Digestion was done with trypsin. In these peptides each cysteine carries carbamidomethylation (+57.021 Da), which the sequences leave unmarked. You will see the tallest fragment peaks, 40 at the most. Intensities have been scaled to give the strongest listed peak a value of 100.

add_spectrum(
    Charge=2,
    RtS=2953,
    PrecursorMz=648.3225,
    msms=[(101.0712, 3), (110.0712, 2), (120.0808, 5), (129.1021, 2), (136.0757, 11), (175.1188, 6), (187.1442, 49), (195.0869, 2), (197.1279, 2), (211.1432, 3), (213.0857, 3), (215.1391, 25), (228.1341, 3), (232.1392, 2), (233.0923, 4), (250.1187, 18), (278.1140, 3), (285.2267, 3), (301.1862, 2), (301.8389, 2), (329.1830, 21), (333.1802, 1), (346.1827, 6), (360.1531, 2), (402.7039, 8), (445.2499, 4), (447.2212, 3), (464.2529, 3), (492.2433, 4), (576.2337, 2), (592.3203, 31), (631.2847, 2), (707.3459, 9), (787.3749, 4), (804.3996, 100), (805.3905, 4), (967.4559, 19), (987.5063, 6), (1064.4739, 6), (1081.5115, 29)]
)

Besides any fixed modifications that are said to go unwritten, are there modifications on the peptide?
No reportable modification.

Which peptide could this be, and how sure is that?
TLNYPDFVNGR
Assignment confidence: near certain

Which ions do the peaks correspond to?
120.0808 [imm F], 136.0757 [imm Y], 175.1188 [y1], 187.1442 [a2], 197.1279 [b2-H2O], 213.0857 [int PD], 215.1391 [b2], 228.1341 [int LN], 232.1392 [y2], 250.1187 [int NY-CO], 278.1140 [int NY], 301.1862 [a3], 329.1830 [b3], 346.1827 [y3], 360.1531 [int PDF], 402.7039 [y7++], 445.2499 [y4], 464.2529 [a4], 492.2433 [b4], 592.3203 [y5], 707.3459 [y6], 787.3749 [y7-NH3], 804.3996 [y7], 967.4559 [y8], 1064.4739 [y9-NH3], 1081.5115 [y9]

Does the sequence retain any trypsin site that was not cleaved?
Zero missed sites.

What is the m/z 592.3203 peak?
m/z 592.3203 = y5; the last 5 residues (FVNGR), charge 1+.

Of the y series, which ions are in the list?
y1, y2, y3, y4, y5, y6, y7, y8 and y9.

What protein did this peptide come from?
Amine oxidase domain-containing protein (SMACR_02507, A0A8S8ZV60), residues 478 to 488.